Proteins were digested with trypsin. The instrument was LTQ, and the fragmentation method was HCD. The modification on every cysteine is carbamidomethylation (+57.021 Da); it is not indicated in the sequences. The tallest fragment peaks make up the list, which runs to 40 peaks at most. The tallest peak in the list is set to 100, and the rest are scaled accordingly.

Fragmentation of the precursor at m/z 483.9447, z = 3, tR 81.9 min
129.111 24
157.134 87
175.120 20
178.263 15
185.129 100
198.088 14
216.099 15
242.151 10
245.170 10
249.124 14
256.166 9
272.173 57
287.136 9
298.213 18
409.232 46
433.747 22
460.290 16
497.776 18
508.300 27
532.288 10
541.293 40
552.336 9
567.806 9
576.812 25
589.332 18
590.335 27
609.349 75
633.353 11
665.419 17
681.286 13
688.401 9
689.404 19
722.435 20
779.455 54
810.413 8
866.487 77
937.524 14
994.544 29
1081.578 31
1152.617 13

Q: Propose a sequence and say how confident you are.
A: IALASGASGLTVHPR, probability 0.99

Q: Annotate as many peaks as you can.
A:
a2	157.134
y1	175.120
b2	185.129
int ASG-H2O	198.088
int ASG	216.099
int ALA	256.166
y2	272.173
int ASGA	287.136
b3	298.213
y3	409.232
y8^2+	433.747
y10^2+	497.776
y4	508.300
y11-H2O^2+	532.288
y11^2+	541.293
y12-H2O^2+	567.806
y12^2+	576.812
y5	609.349
y13^2+	633.353
y6	722.435
y7	779.455
y8	866.487
y9	937.524
y10	994.544
y11	1081.578
y12	1152.617

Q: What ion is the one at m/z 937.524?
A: Ion: y9. m/z: 937.524. Corresponds to the last 9 residues (ASGLTVHPR), charge 1+.

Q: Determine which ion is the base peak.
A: mz=185.129; ion=b2; description=the first 2 residues (IA), charge 1+

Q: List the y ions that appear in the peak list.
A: y1, y2, y3, y4, y5, y6, y7, y8, y9, y10, y11, y12 and y13.

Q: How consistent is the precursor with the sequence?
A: The m/z should be 483.9439 in theory, so the error is +1.6 ppm.